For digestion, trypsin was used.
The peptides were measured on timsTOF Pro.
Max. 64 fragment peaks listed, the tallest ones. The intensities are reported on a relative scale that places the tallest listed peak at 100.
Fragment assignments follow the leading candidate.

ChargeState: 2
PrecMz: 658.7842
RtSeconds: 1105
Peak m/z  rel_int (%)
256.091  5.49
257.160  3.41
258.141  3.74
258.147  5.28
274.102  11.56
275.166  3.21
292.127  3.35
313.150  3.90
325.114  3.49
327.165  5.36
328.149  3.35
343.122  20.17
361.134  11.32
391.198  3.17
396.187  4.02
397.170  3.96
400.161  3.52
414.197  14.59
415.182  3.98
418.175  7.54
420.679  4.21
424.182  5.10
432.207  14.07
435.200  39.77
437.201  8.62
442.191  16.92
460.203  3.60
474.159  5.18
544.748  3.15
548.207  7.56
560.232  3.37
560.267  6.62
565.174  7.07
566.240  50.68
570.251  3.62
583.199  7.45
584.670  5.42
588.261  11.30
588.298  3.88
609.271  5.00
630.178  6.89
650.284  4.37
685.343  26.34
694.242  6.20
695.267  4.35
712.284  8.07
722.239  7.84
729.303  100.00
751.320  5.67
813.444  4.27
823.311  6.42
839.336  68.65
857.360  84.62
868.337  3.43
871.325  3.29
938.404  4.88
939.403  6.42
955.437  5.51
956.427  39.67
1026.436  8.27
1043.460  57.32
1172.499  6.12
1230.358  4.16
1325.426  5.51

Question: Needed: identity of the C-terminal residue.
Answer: Lysine (K)

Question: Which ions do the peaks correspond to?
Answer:
256.091	b(3)-H2O+
257.160	y(2)-H2O+
258.147	y(2)-NH3+
274.102	b(3)+
292.127	QY internal
343.122	b(4)-H2O+
361.134	b(4)+
391.198	VQY internal
418.175	y(3)-NH3+
432.207	a(5)+
435.200	y(3)+
442.191	b(5)-H2O+
460.203	b(5)+
560.267	a(6)+
566.240	y(4)+
570.251	b(6)-H2O+
583.199	QYMC(+57.02) internal
588.261	b(6)+
729.303	y(5)+
751.320	b(7)+
857.360	y(6)+
939.403	y(7)-NH3+
956.427	y(7)+
1026.436	y(8)-NH3+
1043.460	y(8)+
1172.499	y(9)+

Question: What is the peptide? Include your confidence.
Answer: {"SGESVQYMC(+57.02)QK": "99%"}